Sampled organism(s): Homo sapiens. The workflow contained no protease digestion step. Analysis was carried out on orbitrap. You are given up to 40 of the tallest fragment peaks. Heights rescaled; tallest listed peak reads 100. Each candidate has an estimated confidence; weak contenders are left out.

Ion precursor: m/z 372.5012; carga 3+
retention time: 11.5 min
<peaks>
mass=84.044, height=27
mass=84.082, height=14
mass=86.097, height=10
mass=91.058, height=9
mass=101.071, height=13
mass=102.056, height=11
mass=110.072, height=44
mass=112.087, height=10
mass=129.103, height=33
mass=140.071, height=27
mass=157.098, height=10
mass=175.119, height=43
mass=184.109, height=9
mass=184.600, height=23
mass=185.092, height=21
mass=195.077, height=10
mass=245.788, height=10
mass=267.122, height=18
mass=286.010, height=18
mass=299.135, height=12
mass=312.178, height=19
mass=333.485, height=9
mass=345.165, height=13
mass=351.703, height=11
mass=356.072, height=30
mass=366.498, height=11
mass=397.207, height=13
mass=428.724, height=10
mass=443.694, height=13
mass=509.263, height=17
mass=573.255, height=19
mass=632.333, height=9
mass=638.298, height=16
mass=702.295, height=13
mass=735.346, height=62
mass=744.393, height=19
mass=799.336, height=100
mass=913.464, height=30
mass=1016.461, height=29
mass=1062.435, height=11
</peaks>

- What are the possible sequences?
  QTSPENM[Oxidation]HR (confidence 99%)

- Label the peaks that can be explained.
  [(175.12, "y1+"), (312.18, "y2+"), (573.26, "y4+"), (702.30, "y5+"), (267.12, "y6+++"), (443.69, "y7++"), (638.30, "y5-CH4SO+"), (735.35, "y6-CH4SO+"), (299.14, "b3-H2O+"), (101.07, "a1+"), (366.50, "precursor-H2O+++"), (84.04, "E-H2O immonium"), (102.06, "E immonium"), (110.07, "H immonium"), (112.09, "R-NH3 immonium")]